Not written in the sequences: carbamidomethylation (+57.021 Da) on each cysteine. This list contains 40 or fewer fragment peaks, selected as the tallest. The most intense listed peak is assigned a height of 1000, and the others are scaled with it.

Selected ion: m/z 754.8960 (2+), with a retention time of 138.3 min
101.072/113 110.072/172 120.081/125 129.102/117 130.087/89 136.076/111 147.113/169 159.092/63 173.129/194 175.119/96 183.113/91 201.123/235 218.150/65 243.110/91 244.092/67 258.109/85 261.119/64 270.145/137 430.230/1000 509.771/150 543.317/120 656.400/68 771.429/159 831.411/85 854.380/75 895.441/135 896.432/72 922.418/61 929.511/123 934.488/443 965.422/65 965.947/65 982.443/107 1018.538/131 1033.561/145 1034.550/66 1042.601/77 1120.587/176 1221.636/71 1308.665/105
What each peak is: y1 +K 147.11, y4 +PGE 430.23, y5 +L 543.32, y6 +L 656.40, y7 +D 771.43, y8 +Y 934.49, y9 +V 1033.56, y10 +S 1120.59, y11 +T 1221.64, y12 +S 1308.67, b2 +LS 201.12, y1-H2O 129.10, y1-NH3 130.09, b2-H2O 183.11, b3-H2O 270.15, a2 173.13, Y immonium 136.08
Best hit: LSSTSVYDLLPGEK, 99%
Calculated mass: 1507.7770 Da | Error: +0.3 ppm | Source protein: Bromodomain adjacent to zinc finger domain protein 1A (BAZ1A, A0A8V0XR86) | Observed mass: 1507.777 Da | Residues the ladder does not order: L1-S2, P11-E13

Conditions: Sample conditions: organism: Gallus gallus; fraction: high-pH fraction 7. The proteins underwent trypsin digestion. Fragmentation: HCD; instrument: Q Exactive.